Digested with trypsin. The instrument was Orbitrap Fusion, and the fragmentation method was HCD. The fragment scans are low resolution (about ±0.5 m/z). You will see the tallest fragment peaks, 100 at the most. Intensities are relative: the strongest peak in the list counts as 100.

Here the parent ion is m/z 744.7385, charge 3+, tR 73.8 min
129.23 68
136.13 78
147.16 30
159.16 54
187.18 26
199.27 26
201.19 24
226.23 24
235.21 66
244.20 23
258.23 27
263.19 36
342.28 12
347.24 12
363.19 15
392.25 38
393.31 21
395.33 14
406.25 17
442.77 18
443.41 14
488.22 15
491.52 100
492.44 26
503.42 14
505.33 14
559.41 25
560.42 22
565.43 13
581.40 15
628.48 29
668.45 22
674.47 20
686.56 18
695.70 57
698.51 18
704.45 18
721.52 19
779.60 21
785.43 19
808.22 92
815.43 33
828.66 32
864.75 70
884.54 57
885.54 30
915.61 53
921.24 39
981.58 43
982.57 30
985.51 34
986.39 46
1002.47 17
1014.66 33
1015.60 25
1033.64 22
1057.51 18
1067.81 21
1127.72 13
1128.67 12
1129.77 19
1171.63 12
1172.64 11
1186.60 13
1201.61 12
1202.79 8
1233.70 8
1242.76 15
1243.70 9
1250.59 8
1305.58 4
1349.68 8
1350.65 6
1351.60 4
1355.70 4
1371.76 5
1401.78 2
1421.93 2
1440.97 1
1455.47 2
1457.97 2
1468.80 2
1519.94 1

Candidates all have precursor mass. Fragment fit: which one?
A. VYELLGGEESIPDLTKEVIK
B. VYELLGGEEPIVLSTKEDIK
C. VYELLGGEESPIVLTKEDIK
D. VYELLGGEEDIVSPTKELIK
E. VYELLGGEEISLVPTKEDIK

D, sequence VYELLGGEEDIVSPTKELIK.

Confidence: very strong, 99%
Annotation:
* 129.23 = y(1)-H2O
* 136.13 = Y immonium
* 147.16 = y(1)
* 187.18 = y(3)^2+
* 235.21 = a(2)
* 263.19 = b(2)
* 392.25 = b(3)
* 505.33 = b(4)
* 686.56 = y(12)^2+
* 704.45 = a(7)
* 779.60 = y(14)^2+
* 808.22 = y(15)^2+
* 828.66 = y(7)
* 864.75 = y(16)^2+
* 915.61 = y(8)
* 921.24 = y(17)^2+
* 985.51 = y(18)^2+
* 1014.66 = y(9)
* 1015.60 = y(9) iso1
* 1127.72 = y(10)
* 1242.76 = y(11)
* 1243.70 = y(11) iso1
* 1371.76 = y(12)